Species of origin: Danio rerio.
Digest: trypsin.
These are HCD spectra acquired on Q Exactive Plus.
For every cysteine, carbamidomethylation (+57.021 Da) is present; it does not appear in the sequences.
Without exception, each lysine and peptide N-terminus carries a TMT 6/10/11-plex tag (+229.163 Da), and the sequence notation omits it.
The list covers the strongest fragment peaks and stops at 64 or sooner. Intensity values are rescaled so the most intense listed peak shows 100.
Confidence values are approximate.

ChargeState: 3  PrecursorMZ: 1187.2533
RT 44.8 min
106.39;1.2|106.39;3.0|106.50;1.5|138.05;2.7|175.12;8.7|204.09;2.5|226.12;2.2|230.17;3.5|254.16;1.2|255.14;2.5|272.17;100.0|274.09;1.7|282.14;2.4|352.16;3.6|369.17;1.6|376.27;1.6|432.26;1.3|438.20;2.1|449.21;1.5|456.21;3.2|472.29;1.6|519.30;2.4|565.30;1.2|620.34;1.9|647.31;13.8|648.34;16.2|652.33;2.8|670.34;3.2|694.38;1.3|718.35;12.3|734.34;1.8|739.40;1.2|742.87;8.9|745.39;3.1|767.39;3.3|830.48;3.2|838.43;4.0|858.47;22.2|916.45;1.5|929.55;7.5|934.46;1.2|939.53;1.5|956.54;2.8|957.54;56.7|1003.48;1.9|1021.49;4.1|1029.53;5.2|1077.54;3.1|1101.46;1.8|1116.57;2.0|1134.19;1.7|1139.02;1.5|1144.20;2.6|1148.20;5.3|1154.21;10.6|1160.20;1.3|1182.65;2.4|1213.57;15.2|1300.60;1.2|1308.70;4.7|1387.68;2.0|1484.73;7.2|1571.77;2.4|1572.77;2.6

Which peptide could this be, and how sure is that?
TTSEPLVPQGS[+79.9663]PPTSSLSPPSSSPTIAPYDPR
Confidence: fairly high
Other candidates: nothing close

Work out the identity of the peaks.
* 175.12 = y1
* 226.12 = int PQ
* 230.17 = intact tag
* 254.16 = y2-H2O
* 255.14 = y2-NH3
* 272.17 = y2
* 282.14 = int SPP
* 369.17 = int SPPS
* 432.26 = b2
* 456.21 = int PPSSS
* 519.30 = b3
* 620.34 = a4
* 647.31 = y5
* 648.34 = b4
* 718.35 = y6
* 742.87 = y14²⁺
* 745.39 = b5
* 830.48 = a6
* 858.47 = b6
* 929.55 = a7
* 939.53 = b7-H2O
* 957.54 = b7
* 1029.53 = y9
* 1077.54 = y21²⁺
* 1116.57 = y10
* 1182.65 = b9
* 1308.70 = b11-H3PO4
* 1387.68 = y13
* 1484.73 = y14
* 1571.77 = y15
* 1572.77 = y15 isotope

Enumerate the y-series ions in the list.
y1, y2, y5, y6, y9, y10, y13, y14, y15 and y21.

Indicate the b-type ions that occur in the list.
b2, b3, b4, b5, b6, b7 and b9.

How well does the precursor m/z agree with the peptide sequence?
Expected m/z 1187.2517; deviation +1.3 ppm.

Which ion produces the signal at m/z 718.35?
m/z 718.35, ion y6, the last 6 residues (APYDPR), charge 1+.